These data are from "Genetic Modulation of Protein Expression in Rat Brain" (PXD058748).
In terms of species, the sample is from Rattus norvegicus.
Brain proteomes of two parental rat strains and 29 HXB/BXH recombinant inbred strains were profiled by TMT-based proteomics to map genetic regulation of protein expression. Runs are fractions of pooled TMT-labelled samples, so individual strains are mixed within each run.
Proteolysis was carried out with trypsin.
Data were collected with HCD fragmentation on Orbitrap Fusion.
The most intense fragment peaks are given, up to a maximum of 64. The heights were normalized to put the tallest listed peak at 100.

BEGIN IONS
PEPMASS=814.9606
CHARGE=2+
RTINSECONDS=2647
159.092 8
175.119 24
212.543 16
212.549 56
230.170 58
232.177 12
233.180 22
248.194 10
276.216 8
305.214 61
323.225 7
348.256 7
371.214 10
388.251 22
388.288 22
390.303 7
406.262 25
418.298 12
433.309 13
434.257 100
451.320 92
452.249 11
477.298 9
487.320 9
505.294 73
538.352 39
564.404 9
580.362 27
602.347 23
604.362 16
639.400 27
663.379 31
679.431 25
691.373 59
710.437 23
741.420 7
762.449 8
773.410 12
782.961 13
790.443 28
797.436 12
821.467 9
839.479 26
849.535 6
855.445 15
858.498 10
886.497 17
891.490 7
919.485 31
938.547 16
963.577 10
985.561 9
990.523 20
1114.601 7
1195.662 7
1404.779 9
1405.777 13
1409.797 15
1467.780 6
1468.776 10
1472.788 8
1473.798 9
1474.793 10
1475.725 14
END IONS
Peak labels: 451.320 (y1 +K(tmtpro)), 538.352 (y2 +S), 639.400 (y3 +T), 710.437 (y4 +A), 839.479 (y5 +E), 938.547 (y6 +V), 1195.662 (y8 +AW), 434.257 (b1 +(tmtpro)-E), 505.294 (b2 +A), 691.373 (b3 +W), 790.443 (b4 +V), 919.485 (b5 +E), 990.523 (b6 +A), 433.309 (y1-H2O), 821.467 (y5-H2O), 406.262 (a1), 477.298 (a2), 663.379 (a3), 762.449 (a4), 891.490 (a5), 159.092 (imm. W), 305.214 (whole tag)
Match: (tmtpro)-EAWVEATSK(tmtpro) [near certain]
Modifications: a TMTpro tag on the N-terminus and a TMTpro tag on K9; Molecular formula: C61[13C]14H119N13[15N]4O22; Calculated monoisotopic mass: 1627.9067 Da; Mass error: -0.0 ppm; Bond coverage: 8 of 8; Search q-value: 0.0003; From protein: DNA topoisomerase (Top3b, D4A9Z2); Position in protein: 282-290; Species: Rattus norvegicus; Precursor neutral mass: 1627.907 Da; Order taken from the database: none